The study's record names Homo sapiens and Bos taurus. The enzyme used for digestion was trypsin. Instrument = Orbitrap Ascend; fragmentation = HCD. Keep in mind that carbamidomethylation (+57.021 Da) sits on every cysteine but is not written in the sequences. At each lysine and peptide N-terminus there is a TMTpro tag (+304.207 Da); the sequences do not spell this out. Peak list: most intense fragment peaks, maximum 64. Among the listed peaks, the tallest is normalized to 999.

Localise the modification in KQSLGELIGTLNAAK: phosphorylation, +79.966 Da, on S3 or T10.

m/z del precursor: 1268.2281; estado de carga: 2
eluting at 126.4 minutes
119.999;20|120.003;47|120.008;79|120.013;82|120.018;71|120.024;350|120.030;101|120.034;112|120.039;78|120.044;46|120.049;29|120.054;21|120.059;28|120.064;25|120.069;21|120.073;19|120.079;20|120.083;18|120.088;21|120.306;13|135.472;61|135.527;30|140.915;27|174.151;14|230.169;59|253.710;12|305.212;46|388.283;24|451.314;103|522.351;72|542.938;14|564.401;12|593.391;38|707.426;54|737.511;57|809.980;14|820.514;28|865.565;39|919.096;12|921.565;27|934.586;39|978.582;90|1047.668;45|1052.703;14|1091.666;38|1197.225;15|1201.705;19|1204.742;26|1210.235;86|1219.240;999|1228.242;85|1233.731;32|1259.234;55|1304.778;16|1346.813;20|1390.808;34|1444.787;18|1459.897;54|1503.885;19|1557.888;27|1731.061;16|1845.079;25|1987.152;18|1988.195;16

Site: S3. Peptide: KQS[Phospho]LGELIGTLNAAK. Supporting ion data: y7 at 978.582, y8 at 1091.666 and y11 at 1390.808. Fit: S3, not T10.

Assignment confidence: 99%
Assignments: [(305.212, "intact tag"), (451.314, "y1"), (522.351, "y2"), (593.391, "y3"), (707.426, "y4"), (737.511, "b1"), (820.514, "y5"), (865.565, "b2"), (921.565, "y6"), (934.586, "b3-H3PO4"), (978.582, "y7"), (1047.668, "b4-H3PO4"), (1091.666, "y8"), (1204.742, "y9"), (1219.240, "precursor-H3PO4 2+"), (1233.731, "b6-H3PO4"), (1259.234, "precursor-H2O 2+"), (1346.813, "b7-H3PO4"), (1390.808, "y11"), (1444.787, "b7"), (1459.897, "b8-H3PO4"), (1503.885, "y12"), (1557.888, "b8"), (1731.061, "b11-H3PO4"), (1845.079, "b12-H3PO4"), (1987.152, "b14-H3PO4")]